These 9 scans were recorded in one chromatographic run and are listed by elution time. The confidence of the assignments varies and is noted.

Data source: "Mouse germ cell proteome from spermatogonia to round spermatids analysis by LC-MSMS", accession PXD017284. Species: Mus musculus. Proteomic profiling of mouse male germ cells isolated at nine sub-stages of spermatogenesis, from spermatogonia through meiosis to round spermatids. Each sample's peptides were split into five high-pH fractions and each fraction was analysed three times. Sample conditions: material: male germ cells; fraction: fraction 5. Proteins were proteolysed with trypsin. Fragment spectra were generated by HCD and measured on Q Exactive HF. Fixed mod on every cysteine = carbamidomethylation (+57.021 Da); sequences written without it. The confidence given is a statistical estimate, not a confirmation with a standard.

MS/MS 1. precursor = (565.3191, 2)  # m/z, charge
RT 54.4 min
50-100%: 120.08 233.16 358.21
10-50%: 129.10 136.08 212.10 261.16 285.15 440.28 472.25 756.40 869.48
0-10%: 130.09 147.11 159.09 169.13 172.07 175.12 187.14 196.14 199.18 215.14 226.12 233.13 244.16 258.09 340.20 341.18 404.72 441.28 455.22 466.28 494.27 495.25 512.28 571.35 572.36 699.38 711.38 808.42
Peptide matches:
1. LFIGNLNPNK, near certain, 99%
Mods: none | Precursor error: -4.9 ppm | Protein's organism: Mus musculus | Termini: one end was not made by the enzyme | Order taken from the database: L1-F2, N5-L6
Assigned peaks: 120.08 = imm(F); 129.10 = y1-H2O; 130.09 = y1-NH3; 147.11 = y1; 172.07 = GN internal; 212.10 = NP internal; 233.16 = a2; 261.16 = b2; 285.15 = IGN internal; 340.20 = y3-H2O; 341.18 = y3-NH3; 358.21 = y3; 455.22 = y4-NH3; 472.25 = y4; 699.38 = y6; 756.40 = y7; 869.48 = b8

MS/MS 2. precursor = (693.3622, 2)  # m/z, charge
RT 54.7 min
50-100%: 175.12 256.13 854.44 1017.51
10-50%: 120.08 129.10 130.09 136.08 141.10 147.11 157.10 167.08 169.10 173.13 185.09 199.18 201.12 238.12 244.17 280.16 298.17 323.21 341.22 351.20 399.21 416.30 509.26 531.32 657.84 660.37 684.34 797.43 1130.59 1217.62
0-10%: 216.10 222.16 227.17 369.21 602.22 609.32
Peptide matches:
1. APSIYGHEDIKR, near certain, 99%
Mods: none | Precursor error: -0.0 ppm | Protein's organism: Mus musculus | Termini: one end was not made by the enzyme | Order taken from the database: I10-K11
Assigned peaks: 136.08 = imm(Y); 141.10 = a2; 157.10 = PS-CO internal; 167.08 = PS-H2O internal; 169.10 = b2; 173.13 = SI-CO internal; 175.12 = y1; 185.09 = PS internal; 201.12 = SI internal; 238.12 = b3-H2O; 256.13 = b3; 280.16 = PSI-H2O internal; 298.17 = PSI internal; 341.22 = a4; 351.20 = b4-H2O; 369.21 = b4; 399.21 = y6^2; 416.30 = y3; 509.26 = y8^2; 531.32 = y4; 609.32 = y10^2; 657.84 = y11^2; 660.37 = y5; 797.43 = y6; 854.44 = y7; 1017.51 = y8; 1130.59 = y9; 1217.62 = y10

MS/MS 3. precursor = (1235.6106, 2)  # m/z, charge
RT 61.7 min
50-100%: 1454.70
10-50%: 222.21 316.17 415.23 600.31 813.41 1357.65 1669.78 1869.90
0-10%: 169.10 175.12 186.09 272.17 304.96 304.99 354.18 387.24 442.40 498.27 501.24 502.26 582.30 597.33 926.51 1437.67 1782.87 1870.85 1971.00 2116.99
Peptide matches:
1. GQPAFVSLSQPPCSSLPSTQQPR picked at isotope +1, near certain, 99%
Mods: only the fixed ones | Protein's organism: Mus musculus | Order taken from the database: G1-Q2, P3-A4, S9-Q10, P12-S15, P17-Q21
Assigned peaks: 169.10 = PA internal; 175.12 = y1; 186.09 = b2; 272.17 = y2; 316.17 = PAF internal; 354.18 = b4; 415.23 = PAFV internal; 501.24 = b5; 582.30 = b6-H2O; 600.31 = b6; 813.41 = y7; 926.51 = y8; 1357.65 = y12; 1437.67 = y13-NH3; 1454.70 = y13; 1669.78 = y15; 1782.87 = y16; 1869.90 = y17

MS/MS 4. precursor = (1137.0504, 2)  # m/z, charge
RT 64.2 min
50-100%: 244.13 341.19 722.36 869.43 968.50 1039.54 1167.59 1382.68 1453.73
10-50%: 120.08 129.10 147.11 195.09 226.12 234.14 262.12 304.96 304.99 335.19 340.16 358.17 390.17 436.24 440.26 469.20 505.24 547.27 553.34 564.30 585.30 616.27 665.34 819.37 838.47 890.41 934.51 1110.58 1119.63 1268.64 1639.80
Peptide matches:
1. DKNFQWANTGAAVFGTQTTSK picked at isotope +1, near certain, 99%
Mods: none | Protein's organism: Mus musculus | Order taken from the database: D1-K2
Assigned peaks: 120.08 = imm(F); 129.10 = y1-H2O; 147.11 = y1; 226.12 = b2-H2O; 234.14 = y2; 244.13 = b2; 262.12 = NF internal; 335.19 = y3; 340.16 = b3-H2O; 358.17 = b3; 390.17 = NFQ internal; 436.24 = y4; 505.24 = b4; 547.27 = y5-NH3; 564.30 = y5; 616.27 = b5-NH3; 665.34 = y6; 722.36 = y7; 819.37 = b6; 869.43 = y8; 890.41 = b7; 968.50 = y9; 1039.54 = y10; 1110.58 = y11; 1167.59 = y12; 1268.64 = y13; 1382.68 = y14; 1453.73 = y15; 1639.80 = y16

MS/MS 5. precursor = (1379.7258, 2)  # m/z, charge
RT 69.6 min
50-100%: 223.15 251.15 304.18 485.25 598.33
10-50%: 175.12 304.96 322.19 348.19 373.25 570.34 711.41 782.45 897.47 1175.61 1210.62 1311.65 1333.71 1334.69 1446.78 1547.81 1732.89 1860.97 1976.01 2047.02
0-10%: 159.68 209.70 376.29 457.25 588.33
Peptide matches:
1. HLAYLIADQGQTLGTGTTTNLSQVVR picked at isotope +1, near certain, 99%
Mods: none | Protein's organism: Mus musculus | Order taken from the database: H1-L2, G10-Q11, G14-L21, S22-Q23
Assigned peaks: 175.12 = y1; 223.15 = a2; 251.15 = b2; 304.18 = b3-H2O; 322.19 = b3; 348.19 = LAY internal; 373.25 = y3; 457.25 = a4; 485.25 = b4; 570.34 = y5-H2O; 588.33 = y5; 598.33 = b5; 711.41 = b6; 782.45 = b7; 897.47 = b8; 1210.62 = b11; 1311.65 = b12; 1333.71 = y13; 1446.78 = y14; 1547.81 = y15; 1732.89 = y17; 1860.97 = y18; 1976.01 = y19; 2047.02 = y20

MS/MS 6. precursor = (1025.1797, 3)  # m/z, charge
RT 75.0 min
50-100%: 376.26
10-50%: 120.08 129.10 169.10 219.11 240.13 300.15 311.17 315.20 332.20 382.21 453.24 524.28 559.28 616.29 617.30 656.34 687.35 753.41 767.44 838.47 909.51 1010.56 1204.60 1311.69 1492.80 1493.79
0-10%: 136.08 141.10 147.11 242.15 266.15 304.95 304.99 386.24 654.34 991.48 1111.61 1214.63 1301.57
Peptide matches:
1. GPSEFVSSPAGNTSVMLVPPASSTLVPNSNK picked at isotope +2, toss-up, 60%
2. another sequence or form, toss-up, 40%
Assigned peaks: 120.08 = imm(F); 129.10 = y1-H2O; 147.11 = y1; 266.15 = PPA internal; 311.17 = VPN internal; 559.28 = y5; 617.30 = b6; 656.34 = y13^2; 753.41 = y15-H2O^2; 1214.63 = y12; 1301.57 = b14-NH3; 1311.69 = y13

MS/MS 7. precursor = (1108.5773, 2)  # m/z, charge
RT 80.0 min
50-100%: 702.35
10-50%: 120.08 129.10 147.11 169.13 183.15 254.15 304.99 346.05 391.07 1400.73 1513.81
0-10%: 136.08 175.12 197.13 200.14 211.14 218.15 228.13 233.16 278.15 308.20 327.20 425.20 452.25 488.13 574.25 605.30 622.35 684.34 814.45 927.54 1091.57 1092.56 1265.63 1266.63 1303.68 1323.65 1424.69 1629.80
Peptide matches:
1. LPPIQQHILNMLDPPTEMK picked at isotope +1, very likely, 90%
Mods: none | Protein's organism: Mus musculus | Order taken from the database: L1-P2, I4-H7, L9-D13, P15-E17
Assigned peaks: 129.10 = y1-H2O; 147.11 = y1; 183.15 = a2; 200.14 = LN-CO internal; 211.14 = b2; 228.13 = LN internal; 278.15 = y2; 308.20 = b3; 425.20 = PPTE internal; 605.30 = y5; 684.34 = y6-H2O; 702.35 = y6; 814.45 = b7; 927.54 = b8; 1513.81 = b13

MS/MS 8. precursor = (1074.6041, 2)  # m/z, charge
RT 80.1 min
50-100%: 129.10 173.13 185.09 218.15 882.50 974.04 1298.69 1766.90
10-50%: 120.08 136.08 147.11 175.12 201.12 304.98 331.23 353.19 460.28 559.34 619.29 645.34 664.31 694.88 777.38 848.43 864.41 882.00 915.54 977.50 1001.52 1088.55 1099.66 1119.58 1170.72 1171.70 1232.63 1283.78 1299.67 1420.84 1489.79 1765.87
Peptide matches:
1. SLPSPSSAHLAALSVAVVELAK picked at isotope +1, near certain, 99%
Mods: none | Protein's organism: Mus musculus | Order taken from the database: S1-L2, P3-S4, P5-A8, S14-A16
Assigned peaks: 129.10 = y1-H2O; 147.11 = y1; 173.13 = a2; 185.09 = PS internal; 201.12 = b2; 218.15 = y2; 331.23 = y3; 460.28 = y4; 559.34 = y5; 864.41 = b9; 882.00 = y18^2; 882.50 = y18^2 13C; 915.54 = y9; 974.04 = y20^2; 977.50 = b10; 1099.66 = y11; 1119.58 = b12; 1170.72 = y12; 1283.78 = y13; 1420.84 = y14; 1489.79 = b16

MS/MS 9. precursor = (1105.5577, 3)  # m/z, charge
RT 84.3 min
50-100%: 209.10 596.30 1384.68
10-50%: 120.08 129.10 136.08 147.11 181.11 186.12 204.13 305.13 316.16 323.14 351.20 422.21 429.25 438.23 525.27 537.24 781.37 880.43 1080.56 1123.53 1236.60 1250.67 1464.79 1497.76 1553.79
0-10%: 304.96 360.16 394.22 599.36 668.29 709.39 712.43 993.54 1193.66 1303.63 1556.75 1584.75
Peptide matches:
1. HANVDMLVQDIYGGAHQTLGLSGNLIASSFGK picked at isotope +1, near certain, 98%
Mods: none | Protein's organism: Mus musculus | Order taken from the database: H1-A2, Q9-D10, Y12-A15, H16-Q17, T18-L19, G23-L25
Assigned peaks: 120.08 = imm(F); 129.10 = y1-H2O; 136.08 = imm(Y); 147.11 = y1; 181.11 = a2; 186.12 = y2-H2O; 204.13 = y2; 209.10 = b2; 305.13 = b3-H2O; 323.14 = b3; 351.20 = y3; 360.16 = DML internal; 394.22 = a4; 422.21 = b4; 438.23 = y4; 525.27 = y5; 537.24 = b5; 596.30 = y6; 668.29 = b6; 709.39 = y7; 781.37 = b7; 880.43 = b8; 993.54 = y10; 1080.56 = y11; 1123.53 = b10; 1193.66 = y12; 1236.60 = b11; 1250.67 = y13; 1464.79 = y15; 1556.75 = a15; 1584.75 = b15